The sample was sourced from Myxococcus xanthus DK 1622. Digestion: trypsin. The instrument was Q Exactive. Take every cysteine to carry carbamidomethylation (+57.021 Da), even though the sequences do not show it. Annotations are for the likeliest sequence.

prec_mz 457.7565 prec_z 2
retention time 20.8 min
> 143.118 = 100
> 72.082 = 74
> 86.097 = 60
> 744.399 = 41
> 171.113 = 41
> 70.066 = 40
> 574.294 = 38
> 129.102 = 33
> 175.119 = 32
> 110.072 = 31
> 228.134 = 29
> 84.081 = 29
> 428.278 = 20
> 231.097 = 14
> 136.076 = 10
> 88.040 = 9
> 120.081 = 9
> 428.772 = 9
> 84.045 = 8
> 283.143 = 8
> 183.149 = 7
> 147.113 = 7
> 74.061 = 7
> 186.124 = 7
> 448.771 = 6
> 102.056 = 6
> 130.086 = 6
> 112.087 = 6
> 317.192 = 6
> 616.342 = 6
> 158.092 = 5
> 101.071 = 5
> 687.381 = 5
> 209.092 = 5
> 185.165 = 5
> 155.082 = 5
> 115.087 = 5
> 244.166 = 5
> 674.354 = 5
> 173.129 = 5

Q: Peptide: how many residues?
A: 10 residues in total.

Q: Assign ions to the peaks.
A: 175.119 y1 | 317.192 y3 | 574.294 y6 | 687.381 y7 | 744.399 y8 | 171.113 b2 | 228.134 b3 | 158.092 y1-NH3 | 143.118 a2 | 72.082 imm V | 84.045 imm E-H2O | 86.097 imm L/I | 102.056 imm E | 112.087 imm R-NH3

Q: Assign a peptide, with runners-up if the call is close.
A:
- AVGLGAEAAR [99%]

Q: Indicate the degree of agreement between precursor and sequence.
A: Taking 457.7563 as the calculated m/z, the error equals +0.3 ppm.